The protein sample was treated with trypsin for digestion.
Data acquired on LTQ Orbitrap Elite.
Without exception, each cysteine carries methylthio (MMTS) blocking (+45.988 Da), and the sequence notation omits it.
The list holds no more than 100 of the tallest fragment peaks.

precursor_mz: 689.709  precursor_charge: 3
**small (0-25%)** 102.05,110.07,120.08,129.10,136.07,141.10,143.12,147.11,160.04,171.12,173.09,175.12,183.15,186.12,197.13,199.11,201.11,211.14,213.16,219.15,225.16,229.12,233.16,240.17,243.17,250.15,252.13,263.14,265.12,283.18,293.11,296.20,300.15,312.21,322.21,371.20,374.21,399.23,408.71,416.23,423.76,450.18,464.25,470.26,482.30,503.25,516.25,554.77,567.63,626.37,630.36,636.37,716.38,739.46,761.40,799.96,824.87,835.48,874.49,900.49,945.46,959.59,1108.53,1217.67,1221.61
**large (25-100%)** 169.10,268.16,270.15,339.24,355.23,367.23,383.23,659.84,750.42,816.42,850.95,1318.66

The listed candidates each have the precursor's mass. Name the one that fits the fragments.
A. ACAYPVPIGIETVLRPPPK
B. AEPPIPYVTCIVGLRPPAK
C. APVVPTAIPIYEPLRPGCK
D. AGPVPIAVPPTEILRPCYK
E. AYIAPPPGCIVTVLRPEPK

(C)
How many b and y ions does each candidate match? 1 for A, 1 for B, 17 for C, 1 for D and 3 for E.

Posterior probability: 99%
Peak annotations: 102.05 -> imm E | 129.10 -> y1-H2O | 136.07 -> imm Y | 141.10 -> a2 | 147.11 -> y1 | 240.17 -> a3 | 250.15 -> b3-H2O | 265.12 -> internal-YE-CO | 268.16 -> b3 | 293.11 -> internal-YE | 296.20 -> internal-PVV | 339.24 -> a4 | 367.23 -> b4 | 374.21 -> internal-PIY | 383.23 -> internal-PTAI | 408.71 -> y7 2+ | 450.18 -> y4 | 503.25 -> internal-PIYE | 554.77 -> y9 2+ | 636.37 -> b7 | 659.84 -> y11 2+ | 716.38 -> y12 2+ | 816.42 -> y7 | 850.95 -> y15 2+ | 900.49 -> y16 2+ | 945.46 -> y8 | 959.59 -> b10 | 1108.53 -> y9 | 1221.61 -> y10 | 1318.66 -> y11